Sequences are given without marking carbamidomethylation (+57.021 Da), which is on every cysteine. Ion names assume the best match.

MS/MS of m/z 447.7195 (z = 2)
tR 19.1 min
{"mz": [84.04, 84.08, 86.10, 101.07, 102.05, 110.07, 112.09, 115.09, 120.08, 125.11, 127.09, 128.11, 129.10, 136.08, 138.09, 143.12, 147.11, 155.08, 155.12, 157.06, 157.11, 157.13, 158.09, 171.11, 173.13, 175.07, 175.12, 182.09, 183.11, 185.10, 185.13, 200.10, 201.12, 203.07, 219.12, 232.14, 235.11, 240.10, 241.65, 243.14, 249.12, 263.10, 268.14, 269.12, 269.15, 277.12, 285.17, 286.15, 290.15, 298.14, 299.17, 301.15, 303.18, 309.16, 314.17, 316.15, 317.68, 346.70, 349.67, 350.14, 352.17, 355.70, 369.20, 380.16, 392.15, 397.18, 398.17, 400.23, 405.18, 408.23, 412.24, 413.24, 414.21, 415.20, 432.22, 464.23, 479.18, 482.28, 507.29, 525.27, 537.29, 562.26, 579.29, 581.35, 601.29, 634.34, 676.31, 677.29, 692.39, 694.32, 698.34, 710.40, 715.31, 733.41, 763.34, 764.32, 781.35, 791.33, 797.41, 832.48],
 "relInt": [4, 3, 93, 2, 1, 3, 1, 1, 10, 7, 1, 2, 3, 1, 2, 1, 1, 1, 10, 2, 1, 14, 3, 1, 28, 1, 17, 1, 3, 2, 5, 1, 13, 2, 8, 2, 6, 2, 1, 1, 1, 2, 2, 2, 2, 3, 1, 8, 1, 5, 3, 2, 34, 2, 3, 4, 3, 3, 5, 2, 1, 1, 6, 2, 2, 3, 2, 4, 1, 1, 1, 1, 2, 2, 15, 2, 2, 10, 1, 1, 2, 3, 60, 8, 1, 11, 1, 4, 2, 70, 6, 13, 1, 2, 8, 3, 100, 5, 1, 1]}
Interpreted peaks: 175.12 is y1 +R; 303.18 is y2 +Q; 432.22 is y3 +E; 579.29 is y4 +F; 290.15 is y4++; 694.32 is y5 +D; 781.35 is y6 +S; 201.12 is b2 +LS; 316.15 is b3 +D; 157.11 is y1-H2O; 158.09 is y1-NH3; 285.17 is y2-H2O; 286.15 is y2-NH3; 414.21 is y3-H2O; 415.20 is y3-NH3; 562.26 is y4-NH3; 676.31 is y5-H2O; 677.29 is y5-NH3; 763.34 is y6-H2O; 764.32 is y6-NH3; 183.11 is b2-H2O; 298.14 is b3-H2O; 173.13 is a2; 175.07 is int(SD-CO); 203.07 is int(SD); 235.11 is int(DF-CO); 249.12 is int(FE-CO); 263.10 is int(DF); 277.12 is int(FE); 350.14 is int(SDF); 392.15 is int(DFE); 405.18 is int(FEQ); 479.18 is int(SDFE); 84.04 is E-H2O immonium; 86.10 is L/I immonium; 101.07 is Q immonium; 102.05 is E immonium; 112.09 is R-NH3 immonium; 120.08 is F immonium
Potential peptides: {"LSDFEQR": "99%"}
Modified residues: none
Elemental formula: C38H59N11O14
Monoisotopic mass: 893.4243 Da
Precursor error: +0.2 ppm
Backbone bonds with an ion: 6 of 6
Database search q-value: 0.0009
Taxon: Pisum sativum
Residues whose order the peaks leave open: none
Likely co-fragmented peptide: ALEVIHGR (2+), giving 185.13 is b2; 232.14 is y2; 314.17 is b3; 369.20 is y3; 413.24 is b4; 482.28 is y4; 581.35 is y5; 710.40 is y6

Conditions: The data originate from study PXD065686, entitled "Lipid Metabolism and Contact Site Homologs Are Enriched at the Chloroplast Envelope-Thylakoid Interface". This sample is of Lathyrus oleraceus origin. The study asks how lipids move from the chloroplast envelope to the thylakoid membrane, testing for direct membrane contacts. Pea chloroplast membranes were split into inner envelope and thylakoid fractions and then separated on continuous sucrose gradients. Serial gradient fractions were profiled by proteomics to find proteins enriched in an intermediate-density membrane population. Enzymatic digestion was performed using trypsin. These spectra were measured on Orbitrap Eclipse.